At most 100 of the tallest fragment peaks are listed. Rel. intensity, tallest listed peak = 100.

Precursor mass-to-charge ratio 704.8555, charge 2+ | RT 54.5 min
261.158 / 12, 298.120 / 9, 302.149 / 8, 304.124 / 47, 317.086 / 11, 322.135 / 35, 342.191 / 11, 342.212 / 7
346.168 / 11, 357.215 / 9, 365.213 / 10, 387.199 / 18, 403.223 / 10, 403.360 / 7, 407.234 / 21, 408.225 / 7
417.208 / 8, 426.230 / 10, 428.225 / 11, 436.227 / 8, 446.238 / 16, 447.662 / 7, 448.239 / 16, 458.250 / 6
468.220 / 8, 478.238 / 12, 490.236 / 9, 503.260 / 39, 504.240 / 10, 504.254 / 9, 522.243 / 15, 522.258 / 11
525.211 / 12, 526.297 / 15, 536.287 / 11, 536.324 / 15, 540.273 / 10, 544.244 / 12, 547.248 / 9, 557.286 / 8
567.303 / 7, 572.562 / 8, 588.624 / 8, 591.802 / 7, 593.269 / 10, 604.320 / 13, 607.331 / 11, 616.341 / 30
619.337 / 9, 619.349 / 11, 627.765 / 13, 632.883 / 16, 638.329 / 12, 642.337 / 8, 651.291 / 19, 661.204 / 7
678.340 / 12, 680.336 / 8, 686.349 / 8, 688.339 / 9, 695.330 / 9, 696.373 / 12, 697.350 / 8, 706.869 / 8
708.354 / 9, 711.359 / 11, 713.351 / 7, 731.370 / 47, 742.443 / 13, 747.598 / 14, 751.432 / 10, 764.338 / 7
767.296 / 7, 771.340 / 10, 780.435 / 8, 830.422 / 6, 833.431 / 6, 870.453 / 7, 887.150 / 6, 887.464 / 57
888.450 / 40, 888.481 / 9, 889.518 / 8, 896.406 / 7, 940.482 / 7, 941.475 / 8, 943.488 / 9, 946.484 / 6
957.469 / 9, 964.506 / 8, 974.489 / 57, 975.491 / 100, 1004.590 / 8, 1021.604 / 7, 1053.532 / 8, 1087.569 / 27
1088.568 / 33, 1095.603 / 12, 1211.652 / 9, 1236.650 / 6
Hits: {"SSFLSGVDLGPMAK": "99%"}
Modifications: none | Calculated mass: 1407.7068 Da | Precursor error: -7.3 ppm | Intensity explained: 35% | Order taken from the database: S1-F3, P11-K14
Assignments:
446.238 → y4
503.260 → y5
616.341 → y6
731.370 → y7
830.422 → y8
887.464 → y9
974.489 → y10
1087.569 → y11
322.135 → b3
522.258 → b5
678.340 → b7
713.351 → y7-H2O
957.469 → y10-NH3
304.124 → b3-H2O
417.208 → b4-H2O
504.240 → b5-H2O
888.450 → b9-H2O
1088.568 → y11 isotope

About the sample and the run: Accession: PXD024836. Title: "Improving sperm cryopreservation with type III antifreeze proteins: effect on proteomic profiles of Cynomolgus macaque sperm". Experimental condition: organism: Macaca fascicularis; material: sperm. Digestion protease: trypsin. The data come from timsTOF Pro.